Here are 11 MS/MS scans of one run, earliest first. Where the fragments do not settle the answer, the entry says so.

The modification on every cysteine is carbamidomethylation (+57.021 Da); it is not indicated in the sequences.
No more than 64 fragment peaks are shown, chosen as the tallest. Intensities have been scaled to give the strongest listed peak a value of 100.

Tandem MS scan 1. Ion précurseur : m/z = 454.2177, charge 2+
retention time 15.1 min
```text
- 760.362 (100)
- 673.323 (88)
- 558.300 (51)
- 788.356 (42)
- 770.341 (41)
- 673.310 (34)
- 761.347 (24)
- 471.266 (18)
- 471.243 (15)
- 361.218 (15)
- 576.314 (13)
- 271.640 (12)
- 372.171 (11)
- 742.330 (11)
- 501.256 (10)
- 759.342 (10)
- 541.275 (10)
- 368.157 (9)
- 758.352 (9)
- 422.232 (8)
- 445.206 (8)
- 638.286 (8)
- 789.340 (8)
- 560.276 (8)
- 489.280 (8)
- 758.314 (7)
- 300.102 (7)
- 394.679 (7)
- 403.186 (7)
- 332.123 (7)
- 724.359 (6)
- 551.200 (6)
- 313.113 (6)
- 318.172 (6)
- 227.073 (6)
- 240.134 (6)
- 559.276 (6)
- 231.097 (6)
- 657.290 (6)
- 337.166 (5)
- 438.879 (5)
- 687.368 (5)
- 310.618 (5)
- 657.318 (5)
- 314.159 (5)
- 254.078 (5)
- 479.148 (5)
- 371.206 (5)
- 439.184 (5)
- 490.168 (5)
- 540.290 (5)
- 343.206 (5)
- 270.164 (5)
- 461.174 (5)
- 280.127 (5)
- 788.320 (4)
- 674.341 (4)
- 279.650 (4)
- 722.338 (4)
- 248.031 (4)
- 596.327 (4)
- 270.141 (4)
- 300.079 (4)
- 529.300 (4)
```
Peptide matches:
1) FSDS[Dehydrated]QSVR	moderate
2) FSDSQS[Dehydrated]VR	very low
These differ only in where the modification sits.
From protein: TonB-dependent receptor (CCNA_00210, A0A0H3C4Q2); Precursor neutral mass: 906.421 Da
Marked peaks, assuming the first:
* 279.650 = y5²⁺
* 313.113 = int. DS[Dehydrated]Q
* 332.123 = b3-H2O
* 337.166 = y6²⁺
* 343.206 = y3-H2O
* 361.218 = y3
* 372.171 = y7-NH3²⁺
* 445.206 = prec-H2O²⁺
* 471.266 = y4-H2O
* 489.280 = y4
* 540.290 = y5-H2O
* 541.275 = y5-NH3
* 558.300 = y5
* 673.323 = y6
* 760.362 = y7

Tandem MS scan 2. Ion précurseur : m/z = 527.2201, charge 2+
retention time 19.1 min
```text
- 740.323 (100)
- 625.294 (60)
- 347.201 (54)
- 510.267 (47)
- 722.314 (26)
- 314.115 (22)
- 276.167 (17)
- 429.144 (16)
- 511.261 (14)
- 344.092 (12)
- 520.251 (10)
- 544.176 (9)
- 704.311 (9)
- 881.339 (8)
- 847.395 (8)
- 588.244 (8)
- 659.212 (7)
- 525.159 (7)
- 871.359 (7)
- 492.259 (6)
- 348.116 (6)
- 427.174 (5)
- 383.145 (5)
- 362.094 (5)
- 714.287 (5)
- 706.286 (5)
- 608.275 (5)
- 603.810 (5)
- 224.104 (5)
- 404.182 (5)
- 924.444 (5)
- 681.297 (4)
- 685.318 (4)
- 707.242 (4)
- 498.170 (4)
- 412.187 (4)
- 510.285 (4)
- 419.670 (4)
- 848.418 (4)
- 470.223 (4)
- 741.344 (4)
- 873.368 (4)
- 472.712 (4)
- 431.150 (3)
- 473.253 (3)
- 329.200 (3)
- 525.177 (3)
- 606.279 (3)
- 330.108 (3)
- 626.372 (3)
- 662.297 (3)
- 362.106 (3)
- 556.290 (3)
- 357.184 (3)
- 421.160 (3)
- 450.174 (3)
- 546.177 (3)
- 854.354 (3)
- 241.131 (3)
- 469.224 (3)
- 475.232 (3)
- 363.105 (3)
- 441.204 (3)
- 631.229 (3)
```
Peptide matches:
1) [Glu->pyro-Glu]-EAMDDYATR	moderate
Precursor neutral mass: 1052.426 Da
Marked peaks:
* 276.167 = y2
* 314.115 = b3
* 347.201 = y3
* 427.174 = y7-H2O²⁺
* 429.144 = b4
* 492.259 = y4-H2O
* 510.267 = y4
* 544.176 = b5
* 608.275 = y5-NH3
* 625.294 = y5
* 707.242 = b6
* 722.314 = y6-H2O
* 740.323 = y6
* 871.359 = y7

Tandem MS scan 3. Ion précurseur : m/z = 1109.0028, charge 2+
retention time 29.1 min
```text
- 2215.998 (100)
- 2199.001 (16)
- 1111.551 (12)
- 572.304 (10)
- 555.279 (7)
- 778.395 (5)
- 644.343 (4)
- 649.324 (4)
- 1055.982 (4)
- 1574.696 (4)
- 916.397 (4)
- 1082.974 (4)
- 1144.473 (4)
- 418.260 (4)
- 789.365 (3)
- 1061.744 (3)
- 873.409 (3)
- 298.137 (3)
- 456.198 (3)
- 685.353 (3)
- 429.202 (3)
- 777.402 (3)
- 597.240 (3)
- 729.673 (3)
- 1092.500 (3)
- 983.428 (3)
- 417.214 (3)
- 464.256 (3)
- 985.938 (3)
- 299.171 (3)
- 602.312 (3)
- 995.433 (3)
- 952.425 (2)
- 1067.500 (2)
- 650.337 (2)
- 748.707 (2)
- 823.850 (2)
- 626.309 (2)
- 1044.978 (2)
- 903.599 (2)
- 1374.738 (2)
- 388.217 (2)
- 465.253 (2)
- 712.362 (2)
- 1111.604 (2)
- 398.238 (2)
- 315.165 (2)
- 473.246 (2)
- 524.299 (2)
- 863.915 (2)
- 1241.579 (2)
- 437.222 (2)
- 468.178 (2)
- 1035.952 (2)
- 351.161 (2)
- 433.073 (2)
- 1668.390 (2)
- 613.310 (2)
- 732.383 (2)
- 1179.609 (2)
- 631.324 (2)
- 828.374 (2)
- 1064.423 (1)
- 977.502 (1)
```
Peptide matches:
1) QVSSAVASM[Oxidation]DSMTQQNASMVK isolated at M+1	low
2) QVSSAVASMDSM[Oxidation]TQQNASMVK isolated at M+1	very low
3) QVSSAVASM[Oxidation]DSMTQ[Deamidated]QNASMVK	very low
From protein: Methyl-accepting chemotaxis protein (CCNA_03247, A0A0H3CEE6); Precursor neutral mass: 2215.991 Da (M+1 peak)
Marked peaks, assuming the first:
* 298.137 = b3-NH3
* 315.165 = b3
* 464.256 = y4
* 555.279 = b6-NH3
* 572.304 = b6
* 626.309 = b7-NH3
* 631.324 = y6-H2O
* 649.324 = y6
* 712.362 = b8-H2O
* 777.402 = y7
* 985.938 = y19-H2O²⁺
* 1035.952 = y20-NH3²⁺
* 2215.998 = prec

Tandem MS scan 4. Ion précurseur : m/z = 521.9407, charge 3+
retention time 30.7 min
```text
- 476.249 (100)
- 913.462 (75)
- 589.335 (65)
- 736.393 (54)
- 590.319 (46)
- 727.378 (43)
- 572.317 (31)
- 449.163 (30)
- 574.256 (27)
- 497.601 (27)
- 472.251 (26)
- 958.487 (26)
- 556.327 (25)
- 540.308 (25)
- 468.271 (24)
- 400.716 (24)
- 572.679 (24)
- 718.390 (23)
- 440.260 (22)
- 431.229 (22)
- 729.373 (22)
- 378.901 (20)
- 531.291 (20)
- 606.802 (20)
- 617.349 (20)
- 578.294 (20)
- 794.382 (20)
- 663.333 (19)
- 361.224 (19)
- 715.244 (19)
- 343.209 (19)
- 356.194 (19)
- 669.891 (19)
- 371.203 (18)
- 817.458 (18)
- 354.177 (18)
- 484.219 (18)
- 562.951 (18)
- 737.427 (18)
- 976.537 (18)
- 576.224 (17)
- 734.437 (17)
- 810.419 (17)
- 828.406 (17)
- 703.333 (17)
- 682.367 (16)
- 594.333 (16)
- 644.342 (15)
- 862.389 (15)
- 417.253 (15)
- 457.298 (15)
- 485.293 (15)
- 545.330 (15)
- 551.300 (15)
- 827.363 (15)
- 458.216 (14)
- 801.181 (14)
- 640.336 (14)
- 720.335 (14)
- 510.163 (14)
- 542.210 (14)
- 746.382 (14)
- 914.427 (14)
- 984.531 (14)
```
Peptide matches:
1) KQNLQDTFLN[Deamidated]SVR	very high
Modified residues: deamidation on N10; Molecular formula: C67H110N20O23; Share of listed intensity explained: 33%; From protein: RNA-binding protein Hfq (hfq, B8GW92); Precursor neutral mass: 1562.800 Da; Residues the ladder does not order: K1-N3, L4-D6, S11-R13
Marked peaks:
* 343.209 = a3
* 354.177 = b3-NH3
* 356.194 = int. QNL
* 361.224 = y3
* 371.203 = b3
* 476.249 = y4
* 572.317 = y5-NH3
* 589.335 = y5
* 594.333 = b5-H2O
* 718.390 = y6-H2O
* 727.378 = b6
* 736.393 = y6
* 810.419 = b7-H2O
* 828.406 = b7
* 958.487 = b8-NH3

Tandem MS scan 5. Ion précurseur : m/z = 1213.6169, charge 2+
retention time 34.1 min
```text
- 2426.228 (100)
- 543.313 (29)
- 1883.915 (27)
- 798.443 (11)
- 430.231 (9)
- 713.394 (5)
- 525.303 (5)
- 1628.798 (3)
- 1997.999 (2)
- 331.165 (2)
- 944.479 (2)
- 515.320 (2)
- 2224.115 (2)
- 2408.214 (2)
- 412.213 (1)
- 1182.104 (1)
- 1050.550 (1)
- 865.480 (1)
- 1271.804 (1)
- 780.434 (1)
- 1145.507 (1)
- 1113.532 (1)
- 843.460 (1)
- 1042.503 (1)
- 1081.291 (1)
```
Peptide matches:
1) TTQVIPGTPATM[Oxidation]VAEAEPAPATTR	high
Modified residues: oxidation on M12; Molecular formula: C103H172N28O37S; Share of listed intensity explained: 94%; From protein: Cell division protein DipM (dipM, A0A0H3C9Q9); Precursor neutral mass: 2425.219 Da; Residues the ladder does not order: P6-T8, P9-V13, E15-E17, P18-R24
Marked peaks:
* 331.165 = b3
* 412.213 = b4-H2O
* 430.231 = b4
* 515.320 = a5
* 525.303 = b5-H2O
* 543.313 = b5
* 713.394 = y7
* 780.434 = b8-H2O
* 798.443 = b8
* 1042.503 = y10
* 1050.550 = b11-NH3
* 1113.532 = y11
* 1628.798 = y16
* 1883.915 = y19
* 2224.115 = y22
* 2426.228 = prec

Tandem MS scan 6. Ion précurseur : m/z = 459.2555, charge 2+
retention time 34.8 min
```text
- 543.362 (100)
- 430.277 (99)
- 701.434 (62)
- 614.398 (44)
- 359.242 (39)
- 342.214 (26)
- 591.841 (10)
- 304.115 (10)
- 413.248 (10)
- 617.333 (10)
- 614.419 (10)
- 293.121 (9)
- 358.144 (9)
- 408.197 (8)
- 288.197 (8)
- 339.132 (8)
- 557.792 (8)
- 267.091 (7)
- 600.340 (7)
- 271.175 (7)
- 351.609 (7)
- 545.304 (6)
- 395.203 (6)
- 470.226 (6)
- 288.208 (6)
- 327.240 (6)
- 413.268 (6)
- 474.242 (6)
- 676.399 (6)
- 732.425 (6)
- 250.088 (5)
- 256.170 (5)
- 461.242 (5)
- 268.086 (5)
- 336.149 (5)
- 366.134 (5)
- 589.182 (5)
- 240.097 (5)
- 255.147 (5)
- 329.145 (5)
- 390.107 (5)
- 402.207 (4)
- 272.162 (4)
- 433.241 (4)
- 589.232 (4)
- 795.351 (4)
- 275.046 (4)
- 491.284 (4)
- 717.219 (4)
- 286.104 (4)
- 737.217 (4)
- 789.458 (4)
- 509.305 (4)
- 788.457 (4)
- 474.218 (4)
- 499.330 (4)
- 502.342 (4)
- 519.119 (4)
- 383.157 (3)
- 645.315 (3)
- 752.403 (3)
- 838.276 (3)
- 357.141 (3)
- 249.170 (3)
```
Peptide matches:
1) ESSALAALR	very high
Modified residues: none; Molecular formula: C38H68N12O14; Share of listed intensity explained: 61%; From protein: Ribonuclease E (rne, A0A0H3CAR6); Precursor neutral mass: 916.496 Da; Residues the ladder does not order: L8-R9
Marked peaks:
* 271.175 = y2-NH3
* 272.162 = int. SAL
* 286.104 = b3-H2O
* 288.208 = y2
* 304.115 = b3
* 342.214 = y3-NH3
* 357.141 = b4-H2O
* 359.242 = y3
* 413.248 = y4-NH3
* 430.277 = y4
* 470.226 = b5-H2O
* 543.362 = y5
* 614.398 = y6
* 701.434 = y7
* 788.457 = y8

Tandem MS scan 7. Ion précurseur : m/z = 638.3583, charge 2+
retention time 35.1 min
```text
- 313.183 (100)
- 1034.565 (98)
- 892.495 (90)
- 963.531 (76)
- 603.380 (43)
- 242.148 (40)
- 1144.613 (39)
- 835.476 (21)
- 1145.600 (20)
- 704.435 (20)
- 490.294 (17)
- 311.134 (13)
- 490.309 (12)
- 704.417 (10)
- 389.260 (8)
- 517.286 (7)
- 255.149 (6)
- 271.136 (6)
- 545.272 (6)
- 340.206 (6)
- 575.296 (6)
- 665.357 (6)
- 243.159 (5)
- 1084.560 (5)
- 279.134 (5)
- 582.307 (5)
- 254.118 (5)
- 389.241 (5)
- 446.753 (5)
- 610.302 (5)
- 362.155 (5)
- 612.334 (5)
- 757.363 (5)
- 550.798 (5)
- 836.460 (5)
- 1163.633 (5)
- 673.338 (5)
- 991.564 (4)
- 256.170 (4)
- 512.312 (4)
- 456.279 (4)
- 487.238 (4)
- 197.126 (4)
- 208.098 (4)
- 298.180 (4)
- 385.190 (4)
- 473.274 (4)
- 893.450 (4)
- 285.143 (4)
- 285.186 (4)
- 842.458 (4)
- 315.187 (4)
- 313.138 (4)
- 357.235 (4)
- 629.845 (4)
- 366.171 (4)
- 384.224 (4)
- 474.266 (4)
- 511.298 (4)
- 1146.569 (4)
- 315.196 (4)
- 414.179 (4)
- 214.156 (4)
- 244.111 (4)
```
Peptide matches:
1) LQAAGMTITTIR	very high
Modified residues: none; Molecular formula: C54H98N16O17S; Share of listed intensity explained: 72%; From protein: Small ribosomal subunit protein uS11 (rpsK, B8H4F7); Precursor neutral mass: 1274.702 Da; Residues the ladder does not order: L1-Q2, T9-R12
Marked peaks:
* 214.156 = a2
* 242.148 = b2
* 313.183 = b3
* 384.224 = b4
* 446.753 = y8²⁺
* 473.274 = y4-NH3
* 490.294 = y4
* 603.380 = y5
* 629.845 = prec-NH3²⁺
* 673.338 = b7
* 704.435 = y6
* 835.476 = y7
* 892.495 = y8
* 963.531 = y9
* 1034.565 = y10
* 1084.560 = b11-NH3
* 1144.613 = y11-H2O
* 1145.600 = y11-NH3

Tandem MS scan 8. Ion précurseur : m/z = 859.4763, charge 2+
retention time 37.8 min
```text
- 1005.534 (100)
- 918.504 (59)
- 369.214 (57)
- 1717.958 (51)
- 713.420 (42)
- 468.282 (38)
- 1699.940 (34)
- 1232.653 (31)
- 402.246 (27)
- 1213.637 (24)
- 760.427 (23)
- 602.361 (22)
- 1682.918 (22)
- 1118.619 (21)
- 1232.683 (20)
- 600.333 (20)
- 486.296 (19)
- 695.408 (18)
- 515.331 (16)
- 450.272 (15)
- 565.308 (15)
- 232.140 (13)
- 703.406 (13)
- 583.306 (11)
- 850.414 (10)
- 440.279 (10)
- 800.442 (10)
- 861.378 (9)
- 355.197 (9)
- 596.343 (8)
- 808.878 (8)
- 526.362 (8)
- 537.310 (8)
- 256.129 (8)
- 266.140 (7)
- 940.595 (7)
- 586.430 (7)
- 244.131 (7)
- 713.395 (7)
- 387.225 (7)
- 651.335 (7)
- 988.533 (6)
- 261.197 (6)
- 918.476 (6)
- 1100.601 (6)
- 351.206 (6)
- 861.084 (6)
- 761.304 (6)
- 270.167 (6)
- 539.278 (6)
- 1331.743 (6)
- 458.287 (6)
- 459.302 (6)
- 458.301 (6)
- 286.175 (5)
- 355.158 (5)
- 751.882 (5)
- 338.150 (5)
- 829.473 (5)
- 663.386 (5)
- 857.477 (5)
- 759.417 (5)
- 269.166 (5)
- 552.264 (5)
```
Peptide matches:
1) ALTTVNLSGTGTSLGIGR	very high
Modified residues: none; Molecular formula: C72H128N22O26; Share of listed intensity explained: 59%; From protein: S-layer protein (rsaA, P35828); Precursor neutral mass: 1716.938 Da; Residues the ladder does not order: A1-T3, G15-I16, G17-R18
Marked peaks:
* 232.140 = y2
* 286.175 = b3
* 369.214 = b4-H2O
* 387.225 = b4
* 402.246 = y4
* 458.301 = a5
* 468.282 = b5-H2O
* 486.296 = b5
* 515.331 = y5
* 583.306 = b6-NH3
* 600.333 = b6
* 602.361 = y6
* 695.408 = b7-H2O
* 703.406 = y7
* 713.420 = b7
* 760.427 = y8
* 800.442 = b8
* 829.473 = a9
* 857.477 = b9
* 918.504 = y10
* 1005.534 = y11
* 1100.601 = y12-H2O
* 1118.619 = y12
* 1232.653 = y13
* 1331.743 = y14

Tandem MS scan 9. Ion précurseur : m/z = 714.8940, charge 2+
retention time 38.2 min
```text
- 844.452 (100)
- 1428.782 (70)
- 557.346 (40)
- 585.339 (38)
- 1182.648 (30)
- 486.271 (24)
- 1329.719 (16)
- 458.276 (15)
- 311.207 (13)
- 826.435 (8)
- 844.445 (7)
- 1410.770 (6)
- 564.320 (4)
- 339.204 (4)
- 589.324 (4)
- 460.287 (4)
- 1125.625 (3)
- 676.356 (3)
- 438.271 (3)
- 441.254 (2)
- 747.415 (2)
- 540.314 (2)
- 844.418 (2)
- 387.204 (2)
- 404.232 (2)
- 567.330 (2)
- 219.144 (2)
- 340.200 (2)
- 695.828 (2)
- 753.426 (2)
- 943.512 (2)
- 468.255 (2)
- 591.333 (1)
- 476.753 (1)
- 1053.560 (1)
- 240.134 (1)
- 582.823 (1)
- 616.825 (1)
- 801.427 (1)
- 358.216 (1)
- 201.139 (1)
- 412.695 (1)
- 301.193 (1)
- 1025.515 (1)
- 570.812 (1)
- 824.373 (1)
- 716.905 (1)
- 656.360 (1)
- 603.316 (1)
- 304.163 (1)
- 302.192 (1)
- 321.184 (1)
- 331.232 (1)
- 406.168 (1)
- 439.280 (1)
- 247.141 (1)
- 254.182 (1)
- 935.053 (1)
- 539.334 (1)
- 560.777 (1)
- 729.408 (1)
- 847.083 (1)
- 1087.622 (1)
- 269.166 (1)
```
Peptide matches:
1) VFGVT[Dehydrated]VPASELATR	high
Modified residues: dehydration on T5; Molecular formula: C65H105N17O19; Share of listed intensity explained: 82%; From protein: Trigger factor (tig, B8GX17); Precursor neutral mass: 1427.773 Da; Residues the ladder does not order: V4-T5, P7-A8, L11-R14
Marked peaks:
* 240.134 = int. GVT[Dehydrated]
* 247.141 = b2
* 304.163 = b3
* 339.204 = int. GVT[Dehydrated]V
* 387.204 = int. FGVT[Dehydrated]
* 458.276 = a5
* 460.287 = y4
* 468.255 = b5-H2O
* 486.271 = b5
* 557.346 = a6
* 567.330 = b6-H2O
* 582.823 = y12-H2O²⁺
* 585.339 = b6
* 589.324 = y5
* 656.360 = y13-H2O²⁺
* 676.356 = y6
* 753.426 = b8
* 826.435 = y8-H2O
* 844.452 = y8
* 943.512 = y9
* 1125.625 = y11
* 1182.648 = y12
* 1329.719 = y13
* 1428.782 = prec

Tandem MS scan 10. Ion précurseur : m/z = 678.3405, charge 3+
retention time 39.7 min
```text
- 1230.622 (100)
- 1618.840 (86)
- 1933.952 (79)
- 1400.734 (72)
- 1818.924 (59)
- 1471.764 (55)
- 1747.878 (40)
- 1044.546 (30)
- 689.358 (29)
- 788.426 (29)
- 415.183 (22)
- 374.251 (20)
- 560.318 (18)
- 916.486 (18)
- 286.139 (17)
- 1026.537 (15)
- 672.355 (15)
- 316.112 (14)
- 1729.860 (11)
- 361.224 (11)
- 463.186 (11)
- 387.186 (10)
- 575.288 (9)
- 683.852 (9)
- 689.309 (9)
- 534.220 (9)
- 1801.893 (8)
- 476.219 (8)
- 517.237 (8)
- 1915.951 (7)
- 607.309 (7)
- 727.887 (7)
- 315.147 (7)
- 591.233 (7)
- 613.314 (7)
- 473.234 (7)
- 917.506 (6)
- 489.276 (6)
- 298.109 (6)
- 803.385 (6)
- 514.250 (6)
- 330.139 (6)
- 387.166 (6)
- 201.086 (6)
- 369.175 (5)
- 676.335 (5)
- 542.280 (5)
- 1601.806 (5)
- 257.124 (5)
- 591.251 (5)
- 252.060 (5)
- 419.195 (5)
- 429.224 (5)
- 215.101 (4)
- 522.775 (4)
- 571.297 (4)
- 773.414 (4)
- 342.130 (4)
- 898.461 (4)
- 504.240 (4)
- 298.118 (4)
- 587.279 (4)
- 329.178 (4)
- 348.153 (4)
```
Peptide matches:
1) VDAEFAGIWQQVEADKAR	very high
Modified residues: none; Molecular formula: C90H137N25O29; Share of listed intensity explained: 82%; From protein: Trigger factor (tig, B8GX17); Precursor neutral mass: 2032.000 Da; Residues the ladder does not order: K16-R18
Marked peaks:
* 201.086 = int. AE
* 215.101 = b2
* 257.124 = int. QQ
* 286.139 = b3
* 315.147 = int. WQ
* 316.112 = int. DAE
* 348.153 = int. AEF
* 374.251 = y3
* 387.186 = a4
* 415.183 = b4
* 419.195 = int. AEFA
* 463.186 = int. DAEF
* 489.276 = y4
* 522.775 = y9²⁺
* 560.318 = y5
* 607.309 = y10-NH3²⁺
* 672.355 = y11²⁺
* 689.358 = y6
* 788.426 = y7
* 803.385 = b8
* 898.461 = y8-H2O
* 916.486 = y8
* 1026.537 = y9-H2O
* 1044.546 = y9
* 1230.622 = y10
* 1400.734 = y12
* 1471.764 = y13
* 1601.806 = y14-NH3
* 1618.840 = y14
* 1729.860 = y15-H2O
* 1747.878 = y15
* 1801.893 = y16-NH3
* 1818.924 = y16
* 1915.951 = y17-H2O
* 1933.952 = y17

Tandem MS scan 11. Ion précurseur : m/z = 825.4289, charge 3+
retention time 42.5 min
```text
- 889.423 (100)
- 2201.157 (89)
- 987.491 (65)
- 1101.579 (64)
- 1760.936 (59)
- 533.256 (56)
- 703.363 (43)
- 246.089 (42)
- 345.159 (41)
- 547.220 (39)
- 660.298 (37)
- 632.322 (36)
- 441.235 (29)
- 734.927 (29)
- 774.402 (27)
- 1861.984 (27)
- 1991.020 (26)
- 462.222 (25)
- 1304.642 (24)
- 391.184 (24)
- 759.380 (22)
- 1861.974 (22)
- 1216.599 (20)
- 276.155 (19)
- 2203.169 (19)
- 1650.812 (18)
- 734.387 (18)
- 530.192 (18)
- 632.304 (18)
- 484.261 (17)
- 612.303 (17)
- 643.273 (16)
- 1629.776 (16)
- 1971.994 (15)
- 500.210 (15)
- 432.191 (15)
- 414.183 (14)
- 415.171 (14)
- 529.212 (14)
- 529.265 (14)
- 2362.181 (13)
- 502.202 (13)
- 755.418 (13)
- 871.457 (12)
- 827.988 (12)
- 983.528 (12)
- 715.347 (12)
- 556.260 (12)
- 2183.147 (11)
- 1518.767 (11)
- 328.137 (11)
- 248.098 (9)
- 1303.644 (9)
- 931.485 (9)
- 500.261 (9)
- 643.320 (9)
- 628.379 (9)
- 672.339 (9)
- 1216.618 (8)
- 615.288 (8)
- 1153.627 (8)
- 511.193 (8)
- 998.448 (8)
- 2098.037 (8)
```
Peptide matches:
1) ICPIETPEGPNIGLIN[Deamidated]SLATHAR	moderate
Precursor neutral mass: 2473.265 Da
Marked peaks:
* 441.235 = int. PIET
* 484.261 = b4
* 734.387 = y21³⁺
* 755.418 = y7
* 931.485 = y18²⁺
* 983.528 = y9
* 987.491 = y19-NH3²⁺
* 1153.627 = y11
* 1303.644 = b12-H2O
* 1760.936 = y17
* 1861.974 = y18
* 1991.020 = b19
* 2183.147 = y21-H2O
* 2201.157 = y21

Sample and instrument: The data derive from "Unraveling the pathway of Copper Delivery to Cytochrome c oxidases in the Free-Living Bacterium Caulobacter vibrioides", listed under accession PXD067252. Organism of origin: Caulobacter vibrioides NA1000. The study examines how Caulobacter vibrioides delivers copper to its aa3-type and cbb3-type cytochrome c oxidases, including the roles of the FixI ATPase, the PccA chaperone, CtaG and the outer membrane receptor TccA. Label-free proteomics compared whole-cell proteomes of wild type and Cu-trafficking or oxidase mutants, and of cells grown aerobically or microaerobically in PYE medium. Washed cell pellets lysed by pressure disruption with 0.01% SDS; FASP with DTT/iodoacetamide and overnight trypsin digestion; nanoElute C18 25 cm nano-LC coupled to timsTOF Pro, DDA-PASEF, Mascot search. Recorded for this sample: strain: NA1000; material: whole cells. The protein sample was treated with trypsin for digestion. Spectra were acquired on timsTOF Pro.